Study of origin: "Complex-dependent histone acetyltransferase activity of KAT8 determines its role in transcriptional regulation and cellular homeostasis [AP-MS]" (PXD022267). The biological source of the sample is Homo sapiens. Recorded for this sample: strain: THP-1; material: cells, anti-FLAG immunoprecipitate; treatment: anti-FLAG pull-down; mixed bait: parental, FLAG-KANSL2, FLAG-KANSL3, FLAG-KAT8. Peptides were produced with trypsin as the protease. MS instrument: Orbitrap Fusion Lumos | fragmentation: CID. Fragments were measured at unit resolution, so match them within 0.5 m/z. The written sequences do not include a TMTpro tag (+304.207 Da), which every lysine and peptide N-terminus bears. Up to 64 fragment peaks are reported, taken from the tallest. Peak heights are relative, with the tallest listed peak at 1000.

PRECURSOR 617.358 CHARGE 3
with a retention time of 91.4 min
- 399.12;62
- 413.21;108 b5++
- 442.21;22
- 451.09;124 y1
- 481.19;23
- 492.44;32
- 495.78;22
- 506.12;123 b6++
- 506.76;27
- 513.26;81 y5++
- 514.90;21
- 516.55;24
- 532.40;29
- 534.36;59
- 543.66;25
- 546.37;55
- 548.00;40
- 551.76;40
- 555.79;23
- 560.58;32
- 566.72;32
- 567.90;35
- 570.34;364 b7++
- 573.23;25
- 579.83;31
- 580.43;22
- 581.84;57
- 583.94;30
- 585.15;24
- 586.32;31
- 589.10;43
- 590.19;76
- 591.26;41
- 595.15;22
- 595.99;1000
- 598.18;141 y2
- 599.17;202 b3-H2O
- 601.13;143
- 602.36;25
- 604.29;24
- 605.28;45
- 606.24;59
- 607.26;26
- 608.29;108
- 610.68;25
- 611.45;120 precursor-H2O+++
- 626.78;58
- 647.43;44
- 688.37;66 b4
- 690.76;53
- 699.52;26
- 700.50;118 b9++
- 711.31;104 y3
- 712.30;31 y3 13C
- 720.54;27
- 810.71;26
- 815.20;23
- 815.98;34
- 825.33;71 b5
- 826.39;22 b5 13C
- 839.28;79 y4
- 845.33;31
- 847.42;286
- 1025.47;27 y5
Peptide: ALQAHWQLM(ox)K
ID confidence: high
Could also be: -
PTMs: oxidation on M9; Molecular formula: C72[13C]14H138N18[15N]4O20S; Explained intensity: 37%; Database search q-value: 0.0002; Order not fixed by the main ion series: A1-A4